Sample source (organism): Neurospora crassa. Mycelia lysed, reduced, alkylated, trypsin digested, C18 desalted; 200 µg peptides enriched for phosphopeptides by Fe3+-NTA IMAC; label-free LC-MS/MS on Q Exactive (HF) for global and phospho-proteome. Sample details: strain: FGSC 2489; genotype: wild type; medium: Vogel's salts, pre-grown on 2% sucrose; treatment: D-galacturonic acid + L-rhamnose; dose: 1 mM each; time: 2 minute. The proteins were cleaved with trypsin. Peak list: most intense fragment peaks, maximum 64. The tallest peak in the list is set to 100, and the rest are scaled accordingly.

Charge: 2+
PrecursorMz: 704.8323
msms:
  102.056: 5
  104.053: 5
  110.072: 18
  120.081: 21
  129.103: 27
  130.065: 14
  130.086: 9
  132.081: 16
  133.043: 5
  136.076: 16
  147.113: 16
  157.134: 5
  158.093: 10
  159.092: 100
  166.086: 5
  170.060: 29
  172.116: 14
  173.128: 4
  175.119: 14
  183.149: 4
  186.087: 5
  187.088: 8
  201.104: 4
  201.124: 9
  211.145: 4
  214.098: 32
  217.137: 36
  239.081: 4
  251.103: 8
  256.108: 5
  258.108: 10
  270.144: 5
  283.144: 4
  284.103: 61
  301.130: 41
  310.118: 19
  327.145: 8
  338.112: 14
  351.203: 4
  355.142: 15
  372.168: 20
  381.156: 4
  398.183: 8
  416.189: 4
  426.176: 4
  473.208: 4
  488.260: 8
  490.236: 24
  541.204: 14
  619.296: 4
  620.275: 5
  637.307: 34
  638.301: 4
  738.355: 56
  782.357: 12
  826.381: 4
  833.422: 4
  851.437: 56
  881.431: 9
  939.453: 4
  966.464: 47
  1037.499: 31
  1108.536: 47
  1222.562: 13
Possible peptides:
* WNAADLTFGNGSR	confident
PTMs: none
Monoisotopic mass: 1407.6531 Da
Error: -2.2 ppm
Matched intensity: 60%
Protein: Benzoate 4-monooxygenase cytochrome P450 (NCU06327, V5IQ66)
Protein positions: 462-474
What each peak is: 159.09 = W immonium | 284.10 = b2-NH3 | 851.44 = y8 | 738.36 = y7 | 1108.54 = y11 | 966.46 = y9 | 301.13 = b2 | 637.31 = y6 | 1037.50 = y10 | 490.24 = y5 | 120.08 = F immonium | 372.17 = b3 | 355.14 = b3-NH3 | 175.12 = y1 | 541.20 = b5-NH3 | 258.11 = internal AAD | 158.09 = y1-NH3 | 620.28 = y6-NH3 | 186.09 = internal NA | 833.42 = y8-H2O | 473.21 = y5-NH3 | 416.19 = y4-NH3 | 619.30 = y6-H2O | 426.18 = b4-NH3